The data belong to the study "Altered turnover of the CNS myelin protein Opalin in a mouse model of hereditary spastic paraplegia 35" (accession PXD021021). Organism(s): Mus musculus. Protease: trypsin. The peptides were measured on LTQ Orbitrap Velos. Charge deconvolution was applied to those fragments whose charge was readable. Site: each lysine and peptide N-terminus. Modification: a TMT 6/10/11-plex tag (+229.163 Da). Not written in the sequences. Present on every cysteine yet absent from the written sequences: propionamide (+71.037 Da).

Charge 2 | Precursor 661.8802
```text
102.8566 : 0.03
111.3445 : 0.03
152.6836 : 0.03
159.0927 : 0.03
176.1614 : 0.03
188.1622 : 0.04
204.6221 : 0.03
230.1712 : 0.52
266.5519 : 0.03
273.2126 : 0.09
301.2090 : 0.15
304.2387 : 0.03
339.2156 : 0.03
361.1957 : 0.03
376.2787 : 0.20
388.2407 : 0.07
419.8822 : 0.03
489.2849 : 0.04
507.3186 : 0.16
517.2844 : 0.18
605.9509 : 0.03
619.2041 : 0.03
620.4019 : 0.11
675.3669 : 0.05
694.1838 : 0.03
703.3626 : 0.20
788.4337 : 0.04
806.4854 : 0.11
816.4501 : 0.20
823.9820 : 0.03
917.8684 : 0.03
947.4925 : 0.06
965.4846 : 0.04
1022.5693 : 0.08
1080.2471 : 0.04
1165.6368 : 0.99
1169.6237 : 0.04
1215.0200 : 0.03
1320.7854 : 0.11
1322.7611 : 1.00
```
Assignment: ASEWLMK (0.99)
Modifications: only the fixed ones; Formula: C55[13C]8H101N11[15N]2O15S; Theoretical neutral mass: 1321.7470 Da; Matched intensity: 65%; Bonds covered: 6 of 6; Protein match: Myosin-14 (Myh14, Q6URW6); Location: 611-617; Protein's organism: Mus musculus; Precursor neutral mass: 1321.746 Da; Residues the ladder does not order: none
What each peak is: 376.2787 is y1+; 507.3186 is y2+; 620.4019 is y3+; 806.4854 is y4+; 1022.5693 is y6+; 301.2090 is b1+; 388.2407 is b2+; 517.2844 is b3+; 703.3626 is b4+; 816.4501 is b5+; 947.4925 is b6+; 273.2126 is a1+; 489.2849 is a3+; 675.3669 is a4+; 1322.7611 is precursor+; 159.0927 is Imm-W; 230.1712 is tag ion